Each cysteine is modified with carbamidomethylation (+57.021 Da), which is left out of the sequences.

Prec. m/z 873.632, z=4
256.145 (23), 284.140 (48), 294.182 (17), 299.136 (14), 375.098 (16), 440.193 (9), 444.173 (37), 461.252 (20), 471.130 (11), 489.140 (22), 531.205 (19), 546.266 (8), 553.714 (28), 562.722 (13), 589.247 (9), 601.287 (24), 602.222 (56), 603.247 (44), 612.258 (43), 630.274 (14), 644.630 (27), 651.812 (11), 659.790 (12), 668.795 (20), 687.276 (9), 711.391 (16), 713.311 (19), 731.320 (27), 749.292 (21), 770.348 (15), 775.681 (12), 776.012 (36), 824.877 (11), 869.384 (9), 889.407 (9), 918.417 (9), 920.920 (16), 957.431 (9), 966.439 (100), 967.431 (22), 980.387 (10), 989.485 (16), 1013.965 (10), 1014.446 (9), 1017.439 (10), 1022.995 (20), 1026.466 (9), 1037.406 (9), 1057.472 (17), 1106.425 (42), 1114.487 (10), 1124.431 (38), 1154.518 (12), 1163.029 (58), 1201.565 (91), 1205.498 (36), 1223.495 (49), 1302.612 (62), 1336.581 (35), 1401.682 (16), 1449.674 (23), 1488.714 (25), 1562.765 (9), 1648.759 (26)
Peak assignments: 294.182 = y2; 546.266 = y4; 889.407 = y7; 1026.466 = y8; 920.920 = y15 2+; 1013.965 = y16 2+; 1057.472 = y17 2+; 1114.487 = y18 2+; 1163.029 = y19 2+; 775.681 = y19 3+; 375.098 = b3; 489.140 = b4; 602.222 = b5; 749.292 = b6; 1154.518 = y19-NH3 2+; 471.130 = b4-H2O; 869.384 = p-NH3 4+; 299.136 = internal PNS; 687.276 = internal PNSWSD
Peptide: (fo)-CGENLFMSSIPNSWSDAIQNWHDEVHDFK
Confidence: 0.35
Close rivals: other (confidence 0.65)

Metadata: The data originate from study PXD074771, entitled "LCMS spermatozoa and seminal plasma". In terms of species, the sample is from Equus caballus. Sample details: material: seminal plasma. The peptides come from proteins digested with trypsin. Acquired on Q Exactive HF with HCD.